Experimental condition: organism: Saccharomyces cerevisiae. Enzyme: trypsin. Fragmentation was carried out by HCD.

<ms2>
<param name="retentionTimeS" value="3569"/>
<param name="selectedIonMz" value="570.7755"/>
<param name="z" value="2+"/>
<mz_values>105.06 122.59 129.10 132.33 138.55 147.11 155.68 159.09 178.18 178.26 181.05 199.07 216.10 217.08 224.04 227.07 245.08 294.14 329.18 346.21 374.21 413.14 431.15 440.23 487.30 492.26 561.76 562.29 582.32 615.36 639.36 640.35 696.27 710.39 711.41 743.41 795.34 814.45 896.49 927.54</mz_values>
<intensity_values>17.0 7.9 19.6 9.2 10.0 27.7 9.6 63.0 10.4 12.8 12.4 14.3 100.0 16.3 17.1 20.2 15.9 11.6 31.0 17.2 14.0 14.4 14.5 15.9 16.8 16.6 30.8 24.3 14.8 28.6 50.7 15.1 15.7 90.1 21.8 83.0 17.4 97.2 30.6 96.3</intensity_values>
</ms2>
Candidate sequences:
#1 [Acetyl]-DSWAGHVAQK (75%)
Explained peaks: 129.10 -> y1-H2O | 147.11 -> y1 | 159.09 -> immonium W | 217.08 -> a2 | 227.07 -> b2-H2O | 245.08 -> b2 | 329.18 -> y3-NH3 | 346.21 -> y3 | 413.14 -> b3-H2O | 431.15 -> b3 | 440.23 -> y8-NH3++ | 492.26 -> y9++ | 561.76 -> prec-H2O++ | 639.36 -> y6 | 696.27 -> b6 | 710.39 -> y7 | 795.34 -> b7 | 896.49 -> y8